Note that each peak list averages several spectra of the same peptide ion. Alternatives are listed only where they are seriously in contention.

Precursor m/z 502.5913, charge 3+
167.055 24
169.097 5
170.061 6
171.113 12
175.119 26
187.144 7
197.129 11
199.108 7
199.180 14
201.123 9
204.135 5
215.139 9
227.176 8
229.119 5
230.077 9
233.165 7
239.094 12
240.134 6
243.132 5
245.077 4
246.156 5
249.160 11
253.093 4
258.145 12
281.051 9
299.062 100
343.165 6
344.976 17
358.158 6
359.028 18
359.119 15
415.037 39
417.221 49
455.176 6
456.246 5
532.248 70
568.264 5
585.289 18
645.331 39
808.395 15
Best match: IINDELYLDGNAR [secure]
PTMs: none
Elemental formula: C65H104N18O23
Backbone bonds with an ion: 9 of 12
Order not shown by the fragments: N3-D4, G10-N11
Marked peaks: 175.119 (y1), 199.180 (a2), 201.123 (internal LD-CO), 215.139 (internal EL-CO), 227.176 (b2), 229.119 (internal LD), 230.077 (internal ND), 243.132 (internal EL), 245.077 (internal DE), 246.156 (y2), 343.165 (internal IND), 358.158 (internal DEL), 359.119 (internal NDE), 417.221 (y4), 456.246 (b4), 532.248 (y5), 568.264 (b5-NH3), 585.289 (b5), 645.331 (y6), 808.395 (y7)

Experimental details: Organism(s): Escherichia coli. The data were collected using HCD fragmentation.